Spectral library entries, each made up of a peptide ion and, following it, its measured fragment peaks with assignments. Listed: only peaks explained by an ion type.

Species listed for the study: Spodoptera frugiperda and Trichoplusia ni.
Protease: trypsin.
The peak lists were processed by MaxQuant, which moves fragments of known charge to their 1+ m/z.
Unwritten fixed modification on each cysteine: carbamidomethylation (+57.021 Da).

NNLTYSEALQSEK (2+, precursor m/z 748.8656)
[212.067,26] b2-NH3; [229.092,92] b2; [342.178,30] b3; [363.188,21] y3;
[491.244,17] y4; [675.367,20] y6; [891.441,75] y8; [1054.502,56] y9;
[1155.550,100] y10
Conf.: 99%

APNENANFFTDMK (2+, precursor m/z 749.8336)
[120.081,100] imm F; [129.103,19] y1-H2O; [141.102,29] a2; [147.112,36] y1;
[278.154,72] y2; [384.186,22] a4; [393.182,32] y3; [412.191,22] b4;
[641.296,35] y5; [902.407,69] y7; [1087.504,42] y9; [1216.536,35] y10;
[1330.565,98] y11
Conf.: 99%

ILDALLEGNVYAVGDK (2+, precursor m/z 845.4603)
[129.102,5] y1-H2O; [130.086,3] y1-NH3; [147.113,13] y1; [157.134,2] int AL-CO;
[185.128,4] int AL; [187.071,5] int DA; [199.181,47] a2; [215.139,15] int LE-CO;
[227.175,29] b2; [229.119,14] int LD; [243.134,5] int LE; [244.133,2] y2-H2O;
[262.140,4] y2; [271.142,4] int GNV; [298.212,10] int ALL; [300.156,70] int LDA;
[319.162,26] y3; [342.203,49] b3; [385.243,18] a4; [413.240,78] b4;
[418.230,31] y4; [489.268,31] y5; [498.329,14] a5; [526.327,21] b5;
[652.329,39] y6; [751.401,10] y7; [865.443,10] y8; [922.464,82] y9;
[1033.500,10] y10-H2O; [1051.507,78] y10; [1164.591,100] y11; [1277.677,33] y12;
[1463.739,16] y14
Conf.: 99%

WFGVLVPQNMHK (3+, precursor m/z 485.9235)
[120.080,17] imm F; [129.102,10] y1-H2O; [130.086,5] y1-NH3; [147.113,8] y1;
[159.092,24] imm W; [270.181,24] int GVL; [304.167,6] int FGV; [306.160,8] a2;
[369.179,6] y6-NH3^2; [377.689,24] y6^2; [490.240,5] b4; [529.255,6] y4;
[657.310,7] y5; [754.367,100] y6; [853.425,7] y7
Conf.: 99%